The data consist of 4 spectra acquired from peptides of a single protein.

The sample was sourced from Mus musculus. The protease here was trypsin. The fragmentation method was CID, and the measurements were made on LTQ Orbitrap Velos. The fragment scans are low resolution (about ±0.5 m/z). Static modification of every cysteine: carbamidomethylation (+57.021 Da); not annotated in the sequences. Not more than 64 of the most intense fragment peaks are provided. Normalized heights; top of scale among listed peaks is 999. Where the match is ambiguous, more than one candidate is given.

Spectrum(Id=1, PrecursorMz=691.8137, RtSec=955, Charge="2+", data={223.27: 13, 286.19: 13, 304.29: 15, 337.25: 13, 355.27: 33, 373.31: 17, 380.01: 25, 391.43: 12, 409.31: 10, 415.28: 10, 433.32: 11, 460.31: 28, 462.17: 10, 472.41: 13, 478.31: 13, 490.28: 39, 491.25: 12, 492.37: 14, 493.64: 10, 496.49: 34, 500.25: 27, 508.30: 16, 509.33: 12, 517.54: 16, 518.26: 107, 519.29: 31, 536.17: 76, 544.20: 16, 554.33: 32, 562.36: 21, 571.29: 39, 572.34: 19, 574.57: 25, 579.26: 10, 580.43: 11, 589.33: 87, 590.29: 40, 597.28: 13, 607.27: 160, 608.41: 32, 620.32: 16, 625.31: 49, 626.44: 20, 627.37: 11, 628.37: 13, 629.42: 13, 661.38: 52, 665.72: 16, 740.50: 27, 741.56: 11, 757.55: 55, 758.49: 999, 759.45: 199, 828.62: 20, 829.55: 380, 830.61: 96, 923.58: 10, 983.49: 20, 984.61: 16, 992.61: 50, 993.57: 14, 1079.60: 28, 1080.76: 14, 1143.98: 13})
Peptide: ESSSYAPSNSTSR[+10.0083] (near certain)
Assignments:
355.27 → y3-H2O
380.01 → y7²⁺
460.31 → y4
536.17 → b5-H2O
554.33 → b5
574.57 → y5
607.27 → b6-H2O
608.41 → b6-H2O 13C
625.31 → b6
626.44 → b6 13C
661.38 → y6
740.50 → y7-H2O
741.56 → y7-H2O 13C
758.49 → y7
759.45 → y7 13C
829.55 → y8
830.61 → y8 13C
992.61 → y9
1079.60 → y10
1080.76 → y10 13C

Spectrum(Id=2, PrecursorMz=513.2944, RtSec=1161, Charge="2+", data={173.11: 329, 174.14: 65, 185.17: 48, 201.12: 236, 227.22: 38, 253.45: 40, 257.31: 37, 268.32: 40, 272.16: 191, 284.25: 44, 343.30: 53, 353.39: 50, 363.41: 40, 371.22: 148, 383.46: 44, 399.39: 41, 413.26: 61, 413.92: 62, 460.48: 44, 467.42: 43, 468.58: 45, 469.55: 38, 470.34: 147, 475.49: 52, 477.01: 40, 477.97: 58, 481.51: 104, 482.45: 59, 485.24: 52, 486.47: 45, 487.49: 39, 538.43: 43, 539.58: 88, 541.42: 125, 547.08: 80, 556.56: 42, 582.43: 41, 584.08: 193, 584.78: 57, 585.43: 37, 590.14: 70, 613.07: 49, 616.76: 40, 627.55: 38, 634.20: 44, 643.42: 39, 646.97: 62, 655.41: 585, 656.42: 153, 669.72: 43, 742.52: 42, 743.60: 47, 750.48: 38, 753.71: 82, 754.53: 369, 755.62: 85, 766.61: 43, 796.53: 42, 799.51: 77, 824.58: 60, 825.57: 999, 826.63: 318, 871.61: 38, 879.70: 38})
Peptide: SLAVNASVEK[+8.0142] (near certain)
Assignments:
173.11 → a2
201.12 → b2
272.16 → b3
284.25 → y2
343.30 → a4
353.39 → b4-H2O
371.22 → b4
383.46 → y3
467.42 → b5-H2O
470.34 → y4
485.24 → b5
538.43 → b6-H2O
541.42 → y5
643.42 → b7
655.41 → y6
656.42 → y6 13C
742.52 → b8
754.53 → y7
755.62 → y7 13C
825.57 → y8
826.63 → y8 13C
871.61 → b9

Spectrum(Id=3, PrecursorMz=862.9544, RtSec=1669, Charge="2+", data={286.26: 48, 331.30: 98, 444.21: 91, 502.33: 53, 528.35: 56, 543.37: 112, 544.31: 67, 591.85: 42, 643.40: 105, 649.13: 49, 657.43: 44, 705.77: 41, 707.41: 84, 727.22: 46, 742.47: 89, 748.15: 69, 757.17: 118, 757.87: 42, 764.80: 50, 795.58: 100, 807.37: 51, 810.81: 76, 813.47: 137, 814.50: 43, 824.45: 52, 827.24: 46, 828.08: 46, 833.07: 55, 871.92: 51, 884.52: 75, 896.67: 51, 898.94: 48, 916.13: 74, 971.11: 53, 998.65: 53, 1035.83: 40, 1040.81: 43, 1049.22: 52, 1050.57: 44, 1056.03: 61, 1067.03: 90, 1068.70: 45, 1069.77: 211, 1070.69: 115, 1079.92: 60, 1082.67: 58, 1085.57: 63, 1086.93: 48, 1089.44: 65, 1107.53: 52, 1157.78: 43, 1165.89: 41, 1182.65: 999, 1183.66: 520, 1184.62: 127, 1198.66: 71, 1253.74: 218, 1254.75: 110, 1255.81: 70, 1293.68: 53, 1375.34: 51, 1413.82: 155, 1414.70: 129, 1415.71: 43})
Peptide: VLVCAPSNAAVDELMK[+8.0142] (near certain)
Assignments:
286.26 → y2
444.21 → a4
528.35 → y4
543.37 → b5
591.85 → y11²⁺
643.40 → y5
707.41 → y13²⁺
742.47 → y6
757.17 → y14²⁺
795.58 → y7-H2O
813.47 → y7
814.50 → y7 13C
824.45 → b8-NH3
998.65 → y9
1082.67 → b11
1085.57 → y10
1182.65 → y11
1183.66 → y11 13C
1253.74 → y12
1254.75 → y12 13C
1413.82 → y13
1414.70 → y13 13C

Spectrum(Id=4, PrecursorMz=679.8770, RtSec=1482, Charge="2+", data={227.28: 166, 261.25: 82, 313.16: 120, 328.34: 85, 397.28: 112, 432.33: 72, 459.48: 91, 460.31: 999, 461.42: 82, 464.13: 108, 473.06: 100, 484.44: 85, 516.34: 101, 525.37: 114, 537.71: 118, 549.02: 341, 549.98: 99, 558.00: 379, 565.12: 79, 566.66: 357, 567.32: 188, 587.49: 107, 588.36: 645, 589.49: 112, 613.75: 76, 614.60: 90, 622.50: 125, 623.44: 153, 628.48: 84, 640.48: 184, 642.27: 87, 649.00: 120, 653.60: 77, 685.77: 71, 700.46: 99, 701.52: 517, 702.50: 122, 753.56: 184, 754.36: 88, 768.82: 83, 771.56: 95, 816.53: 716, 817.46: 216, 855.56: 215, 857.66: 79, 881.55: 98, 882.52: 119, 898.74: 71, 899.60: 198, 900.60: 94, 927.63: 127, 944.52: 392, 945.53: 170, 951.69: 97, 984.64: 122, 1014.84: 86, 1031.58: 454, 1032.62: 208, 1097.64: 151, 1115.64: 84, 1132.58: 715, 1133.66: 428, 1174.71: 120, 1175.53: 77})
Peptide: LLTSQDLQFQR[+10.0083] (near certain)
Assignments:
227.28 → b2
313.16 → y2
328.34 → b3
397.28 → b4-H2O
460.31 → y3
461.42 → y3 13C
473.06 → y7²⁺
516.34 → y8²⁺
525.37 → b5-H2O
558.00 → y9-H2O²⁺
566.66 → y9²⁺
588.36 → y4
589.49 → y4 13C
623.44 → y10²⁺
640.48 → b6-H2O
701.52 → y5
702.50 → y5 13C
753.56 → b7-H2O
771.56 → b7
816.53 → y6
817.46 → y6 13C
881.55 → b8-H2O
882.52 → b8-NH3
899.60 → b8
900.60 → b8 13C
944.52 → y7
945.53 → y7 13C
1031.58 → y8
1032.62 → y8 13C
1115.64 → y9-NH3
1132.58 → y9
1133.66 → y9 13C
1174.71 → b10
1175.53 → b10 13C

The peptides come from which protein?
Probable helicase senataxin (Setx, A2AKX3).